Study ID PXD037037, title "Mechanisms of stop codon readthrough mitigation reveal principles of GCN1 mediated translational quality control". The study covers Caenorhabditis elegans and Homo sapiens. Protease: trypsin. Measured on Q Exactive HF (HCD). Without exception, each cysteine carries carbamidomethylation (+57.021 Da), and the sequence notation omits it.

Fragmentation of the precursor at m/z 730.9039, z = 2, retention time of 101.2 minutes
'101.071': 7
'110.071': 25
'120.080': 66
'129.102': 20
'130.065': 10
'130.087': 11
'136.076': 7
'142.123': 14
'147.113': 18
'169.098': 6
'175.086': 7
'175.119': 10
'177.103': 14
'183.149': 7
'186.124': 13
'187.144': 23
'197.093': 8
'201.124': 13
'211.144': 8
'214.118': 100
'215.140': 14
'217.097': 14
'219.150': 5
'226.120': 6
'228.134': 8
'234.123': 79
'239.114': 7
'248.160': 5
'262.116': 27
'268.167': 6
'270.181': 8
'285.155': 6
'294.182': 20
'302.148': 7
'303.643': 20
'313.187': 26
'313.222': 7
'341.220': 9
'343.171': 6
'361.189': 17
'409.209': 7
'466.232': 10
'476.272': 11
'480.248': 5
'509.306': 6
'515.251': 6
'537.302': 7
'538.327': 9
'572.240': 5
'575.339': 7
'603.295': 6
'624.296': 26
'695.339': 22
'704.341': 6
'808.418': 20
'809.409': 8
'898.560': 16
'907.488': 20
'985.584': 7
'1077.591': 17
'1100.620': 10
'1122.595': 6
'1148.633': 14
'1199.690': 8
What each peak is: 147.113 y1 | 294.182 y2 | 409.209 y3 | 480.248 y4 | 624.296 y6 | 695.339 y7 | 808.418 y8 | 907.488 y9 | 1077.591 y11 | 1148.633 y12 | 214.118 b2 | 313.187 b3 | 129.102 y1-18 | 130.087 y1-17 | 197.093 b2-17 | 537.302 b6-17 | 186.124 a2 | 228.134 VAG internal | 270.181 GLV internal | 285.155 NVA internal | 341.220 VAGL internal | 120.080 immonium F
Top candidate: VNVAGLVLAGSADFK (firm, 99%)
Modified residues: none; Calculated mass: 1459.8035 Da; Explained intensity: 48%; Backbone bonds with an ion: 11 of 14; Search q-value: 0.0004; Protein: Eukaryotic peptide chain release factor subunit 1 (ETF1, P62495); Organism: Homo sapiens; Order taken from the database: V1-N2, G5-L6, G10-S11